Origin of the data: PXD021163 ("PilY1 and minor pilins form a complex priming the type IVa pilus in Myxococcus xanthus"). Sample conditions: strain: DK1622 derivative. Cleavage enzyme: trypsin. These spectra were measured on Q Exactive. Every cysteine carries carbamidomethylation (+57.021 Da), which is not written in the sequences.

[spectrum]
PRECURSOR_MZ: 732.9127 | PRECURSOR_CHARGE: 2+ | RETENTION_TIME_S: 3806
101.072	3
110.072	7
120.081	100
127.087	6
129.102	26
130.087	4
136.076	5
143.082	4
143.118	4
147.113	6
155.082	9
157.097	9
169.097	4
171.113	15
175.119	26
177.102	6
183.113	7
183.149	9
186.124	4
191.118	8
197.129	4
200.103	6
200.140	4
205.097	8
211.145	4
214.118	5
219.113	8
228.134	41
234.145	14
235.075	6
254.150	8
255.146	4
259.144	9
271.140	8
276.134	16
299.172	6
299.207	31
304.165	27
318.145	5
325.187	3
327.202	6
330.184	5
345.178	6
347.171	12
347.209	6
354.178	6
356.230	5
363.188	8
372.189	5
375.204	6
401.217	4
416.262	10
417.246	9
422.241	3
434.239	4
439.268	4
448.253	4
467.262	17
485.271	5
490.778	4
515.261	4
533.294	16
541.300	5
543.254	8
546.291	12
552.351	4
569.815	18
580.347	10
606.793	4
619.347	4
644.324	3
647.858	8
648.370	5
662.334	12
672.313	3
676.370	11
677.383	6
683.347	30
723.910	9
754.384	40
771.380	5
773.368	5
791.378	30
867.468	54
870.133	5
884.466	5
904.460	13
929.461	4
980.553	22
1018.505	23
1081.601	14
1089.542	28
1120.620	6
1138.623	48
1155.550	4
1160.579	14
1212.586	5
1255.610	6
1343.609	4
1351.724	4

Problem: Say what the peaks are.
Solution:
mz,ion
175.119,y1
304.165,y2
417.246,y3
546.291,y4
683.347,y5
754.384,y6
867.468,y7
434.239,y7 2+
980.553,y8
490.778,y8 2+
1081.601,y9
541.300,y9 2+
1138.623,y10
569.815,y10 2+
619.347,y11 2+
647.858,y12 2+
1351.724,y13
676.370,y13 2+
171.113,b2
228.134,b3
327.202,b4
485.271,b6
1120.620,y10-H2O
467.262,b6-H2O
580.347,b7-H2O
143.118,a2
200.140,a3
299.207,a4
723.910,p-H2O 2+
129.102,int(GV-CO)
157.097,int(GV)
214.118,int(GGV)
271.140,int(GGVG)
110.072,Imm-H

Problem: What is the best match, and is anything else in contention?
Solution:
* LGGVGTILAHEIER: near certain

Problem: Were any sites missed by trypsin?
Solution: No missed cleavages.

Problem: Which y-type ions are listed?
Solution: y1, y2, y3, y4, y5, y6, y7, y8, y9, y10, y11, y12 and y13.